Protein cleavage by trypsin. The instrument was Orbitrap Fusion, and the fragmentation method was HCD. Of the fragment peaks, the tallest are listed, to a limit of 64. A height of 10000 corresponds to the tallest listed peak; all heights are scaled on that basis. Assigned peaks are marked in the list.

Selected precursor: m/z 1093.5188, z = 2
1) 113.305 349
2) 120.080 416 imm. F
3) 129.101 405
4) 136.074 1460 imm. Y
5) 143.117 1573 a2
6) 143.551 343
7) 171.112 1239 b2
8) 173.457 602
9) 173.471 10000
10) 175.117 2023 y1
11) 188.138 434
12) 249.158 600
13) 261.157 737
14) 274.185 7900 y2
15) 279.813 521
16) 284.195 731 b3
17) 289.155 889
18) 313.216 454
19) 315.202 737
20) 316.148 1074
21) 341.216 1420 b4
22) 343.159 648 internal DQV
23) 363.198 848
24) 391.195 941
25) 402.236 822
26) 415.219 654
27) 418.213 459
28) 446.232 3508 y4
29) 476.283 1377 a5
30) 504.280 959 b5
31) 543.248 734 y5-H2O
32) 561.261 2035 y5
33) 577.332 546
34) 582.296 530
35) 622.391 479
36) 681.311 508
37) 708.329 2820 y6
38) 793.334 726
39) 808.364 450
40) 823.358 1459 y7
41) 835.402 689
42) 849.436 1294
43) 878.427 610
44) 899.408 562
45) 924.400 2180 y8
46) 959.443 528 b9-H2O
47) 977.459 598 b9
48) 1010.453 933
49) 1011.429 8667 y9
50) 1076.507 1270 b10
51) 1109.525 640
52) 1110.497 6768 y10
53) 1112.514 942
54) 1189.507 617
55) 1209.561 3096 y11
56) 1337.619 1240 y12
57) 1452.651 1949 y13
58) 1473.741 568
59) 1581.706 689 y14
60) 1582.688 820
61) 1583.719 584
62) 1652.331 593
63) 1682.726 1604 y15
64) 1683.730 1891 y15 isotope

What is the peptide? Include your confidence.
GILGYTEDQVVSTDFN[+0.9840]GDVR, probability 99%

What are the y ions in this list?
y1, y2, y4, y5, y6, y7, y8, y9, y10, y11, y12, y13, y14 and y15.

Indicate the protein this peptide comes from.
glyceraldehyde-3-phosphate dehydrogenase (phosphorylating) (ROHU_010880, A0A498LYI7), residues 441 to 460; it is shared, with other genes numbering 3.

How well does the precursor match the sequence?
The error is +2.5 ppm, given a calculated m/z of 1093.5160.

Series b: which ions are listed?
b2, b3, b4, b5, b9 and b10.